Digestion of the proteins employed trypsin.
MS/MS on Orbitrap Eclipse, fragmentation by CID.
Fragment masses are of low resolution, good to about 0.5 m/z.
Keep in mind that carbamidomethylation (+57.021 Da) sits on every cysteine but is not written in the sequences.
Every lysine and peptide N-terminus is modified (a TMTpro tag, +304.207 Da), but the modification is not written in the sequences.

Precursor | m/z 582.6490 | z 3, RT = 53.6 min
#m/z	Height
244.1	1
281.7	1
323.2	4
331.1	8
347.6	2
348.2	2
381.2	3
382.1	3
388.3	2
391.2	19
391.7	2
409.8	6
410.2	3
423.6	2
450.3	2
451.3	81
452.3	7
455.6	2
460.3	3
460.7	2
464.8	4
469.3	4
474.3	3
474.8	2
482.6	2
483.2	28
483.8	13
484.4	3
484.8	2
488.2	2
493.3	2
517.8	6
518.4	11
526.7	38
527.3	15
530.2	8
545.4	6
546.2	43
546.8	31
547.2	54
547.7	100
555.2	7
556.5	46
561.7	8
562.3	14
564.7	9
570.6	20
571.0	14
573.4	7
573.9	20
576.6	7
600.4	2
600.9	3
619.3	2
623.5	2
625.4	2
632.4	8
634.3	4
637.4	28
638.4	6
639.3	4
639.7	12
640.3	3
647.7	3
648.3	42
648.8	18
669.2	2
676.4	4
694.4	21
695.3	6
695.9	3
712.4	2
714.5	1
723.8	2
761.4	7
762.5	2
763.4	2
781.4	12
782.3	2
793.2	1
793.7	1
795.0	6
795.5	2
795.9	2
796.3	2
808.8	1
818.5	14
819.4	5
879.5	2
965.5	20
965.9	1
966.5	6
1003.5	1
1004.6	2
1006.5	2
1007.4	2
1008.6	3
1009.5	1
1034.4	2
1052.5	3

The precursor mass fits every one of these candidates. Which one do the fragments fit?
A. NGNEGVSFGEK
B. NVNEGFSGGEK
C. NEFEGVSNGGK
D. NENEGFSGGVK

Pick B, NVNEGFSGGEK. How many b and y ions match? 2 for A, 14 for B, 3 for C and 1 for D.

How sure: 99%
Fragment annotation: 451.3 (y1) | 546.2 (b8-H2O(2+)) | 648.3 (b10(2+)) | 526.7 (b7(2+)) | 483.2 (b6(2+)) | 637.4 (y3) | 694.4 (y4) | 965.5 (b6) | 391.2 (a1 or y5(2+)) | 818.5 (b5) | 562.3 (y2-H2O) | 781.4 (y5) | 518.4 (b2) | 632.4 (b3) | 452.3 (y1 iso1) | 761.4 (b4) | 638.4 (y3 iso1) | 695.3 (y4 iso1) | 409.8 (b5(2+)) | 819.4 (b5 iso1) | 464.8 (y6(2+)) | 676.4 (y4-H2O) | 1052.5 (b7) | 493.3 (y7(2+)) | 782.3 (y5 iso1) | 762.5 (b4 iso1)